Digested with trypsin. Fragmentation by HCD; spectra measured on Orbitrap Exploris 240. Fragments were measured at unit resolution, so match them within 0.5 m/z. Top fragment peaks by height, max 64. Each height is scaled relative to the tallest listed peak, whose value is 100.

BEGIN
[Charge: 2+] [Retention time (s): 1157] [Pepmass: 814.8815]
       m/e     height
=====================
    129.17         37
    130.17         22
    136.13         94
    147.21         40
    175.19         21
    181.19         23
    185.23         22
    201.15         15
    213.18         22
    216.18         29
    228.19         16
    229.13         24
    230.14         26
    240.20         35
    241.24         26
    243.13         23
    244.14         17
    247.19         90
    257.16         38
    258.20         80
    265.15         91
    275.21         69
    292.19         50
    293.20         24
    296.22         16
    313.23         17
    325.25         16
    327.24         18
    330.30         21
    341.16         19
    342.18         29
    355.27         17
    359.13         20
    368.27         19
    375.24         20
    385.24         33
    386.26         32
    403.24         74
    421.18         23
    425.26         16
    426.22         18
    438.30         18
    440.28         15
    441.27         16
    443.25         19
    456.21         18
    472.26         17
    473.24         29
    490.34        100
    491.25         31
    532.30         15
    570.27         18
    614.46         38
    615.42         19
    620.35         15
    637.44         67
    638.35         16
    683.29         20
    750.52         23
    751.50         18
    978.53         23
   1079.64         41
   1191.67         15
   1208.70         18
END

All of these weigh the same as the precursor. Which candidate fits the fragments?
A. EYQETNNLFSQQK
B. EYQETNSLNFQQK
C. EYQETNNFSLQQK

Best fit: A
Series b and y, matched ions: 12 for A, 9 for B and 10 for C.

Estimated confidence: 99%
Interpreted peaks: 490.34 y4 | 136.13 imm. Y | 265.15 a2 | 258.20 y2-17 | 403.24 y3 or b3-18 | 275.21 y2 | 637.44 y5 | 1079.64 y9 | 147.21 y1 | 257.16 y2-18 | 129.17 y1-18 | 385.24 y3-18 | 491.25 y4 13C | 293.20 b2 | 421.18 b3 | 750.52 y6 | 978.53 y8 | 1208.70 y10 | 638.35 y5 13C | 532.30 b4-18 | 1191.67 y10-17 | 620.35 y5-17